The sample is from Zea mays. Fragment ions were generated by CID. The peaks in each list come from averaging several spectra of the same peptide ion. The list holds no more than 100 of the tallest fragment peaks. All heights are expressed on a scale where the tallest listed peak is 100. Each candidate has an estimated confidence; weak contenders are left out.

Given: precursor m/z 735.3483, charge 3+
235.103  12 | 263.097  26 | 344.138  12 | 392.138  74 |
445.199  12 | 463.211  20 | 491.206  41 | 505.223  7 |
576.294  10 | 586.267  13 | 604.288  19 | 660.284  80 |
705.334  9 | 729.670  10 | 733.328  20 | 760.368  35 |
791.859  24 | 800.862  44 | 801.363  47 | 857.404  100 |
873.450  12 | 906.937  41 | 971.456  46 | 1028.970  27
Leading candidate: FDEVLEPGC(+57.02)HFLPWC(+57.02)IGK - 0.90
PTMs: carbamidomethylation on C9 and carbamidomethylation on C15
Formula: C102H146N24O27S2
Explained peaks: a2 = 235.103, b2 = 263.097, internal-DEV = 344.138, b3 = 392.138, a4 = 463.211, b4 = 491.206, a5 = 576.294, b5 = 604.288, a6 = 705.334, b6 = 733.328, y6 = 760.368, y13-18(2+) = 791.859, y13(2+) = 800.862, y13(2+) isotope = 801.363, y14(2+) = 857.404, y7 = 873.450, y15(2+) = 906.937, y16(2+) = 971.456, y17(2+) = 1028.970